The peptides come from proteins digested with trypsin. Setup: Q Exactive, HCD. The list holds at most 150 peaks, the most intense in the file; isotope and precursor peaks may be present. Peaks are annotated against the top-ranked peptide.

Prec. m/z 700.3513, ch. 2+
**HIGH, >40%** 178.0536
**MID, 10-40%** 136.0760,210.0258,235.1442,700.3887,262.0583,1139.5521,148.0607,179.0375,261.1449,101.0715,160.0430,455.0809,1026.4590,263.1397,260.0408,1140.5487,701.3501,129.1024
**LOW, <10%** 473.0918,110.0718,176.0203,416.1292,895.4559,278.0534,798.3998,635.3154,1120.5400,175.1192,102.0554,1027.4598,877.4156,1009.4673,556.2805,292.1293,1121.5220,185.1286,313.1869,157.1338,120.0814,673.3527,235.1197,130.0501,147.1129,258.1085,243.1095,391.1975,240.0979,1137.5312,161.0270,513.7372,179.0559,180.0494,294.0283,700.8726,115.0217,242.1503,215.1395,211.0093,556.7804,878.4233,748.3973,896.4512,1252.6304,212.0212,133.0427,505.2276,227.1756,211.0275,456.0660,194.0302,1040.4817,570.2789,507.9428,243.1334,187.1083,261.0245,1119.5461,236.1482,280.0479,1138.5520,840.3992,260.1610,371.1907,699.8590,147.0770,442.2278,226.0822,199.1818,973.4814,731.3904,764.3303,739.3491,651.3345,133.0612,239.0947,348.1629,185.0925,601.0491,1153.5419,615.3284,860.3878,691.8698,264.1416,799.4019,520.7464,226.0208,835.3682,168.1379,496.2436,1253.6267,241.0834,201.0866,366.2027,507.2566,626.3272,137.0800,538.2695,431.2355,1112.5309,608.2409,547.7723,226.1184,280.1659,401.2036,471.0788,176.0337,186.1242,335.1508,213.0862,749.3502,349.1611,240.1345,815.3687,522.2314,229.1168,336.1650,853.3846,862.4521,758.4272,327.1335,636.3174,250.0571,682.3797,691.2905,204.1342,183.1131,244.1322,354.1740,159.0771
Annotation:
148.06 y1
261.14 y2
798.40 y7
895.46 y8
263.14 b2
391.20 b3
739.35 b6
840.40 b7
1026.46 b9
513.74 b9++
1139.55 b10
570.28 b10++
1252.63 b11
130.05 y1-H2O
243.13 y2-H2O
496.24 y9-H2O++
1119.55 y10-H2O
1120.54 y10-NH3
505.23 b9-NH3++
235.14 a2
336.17 internal-PHT
349.16 internal-NPH
401.20 internal-TGEL
522.23 internal-PHTGE
635.32 internal-PHTGEL
101.07 Q immonium
102.06 E immonium
110.07 H immonium
136.08 Y immonium
137.08 Y immonium 13C
236.15 a2 13C
264.14 b2 13C
636.32 internal-PHTGEL 13C
799.40 y7 13C
896.45 y8 13C
1027.46 b9 13C
1140.55 b10 13C
1253.63 b11 13C
Suggested sequence: VYQNPHTGELIE [99%]
Modified residues: none; Explained intensity: 33%; Observed mass: 1398.688 Da; Cleavage: one end was not made by the enzyme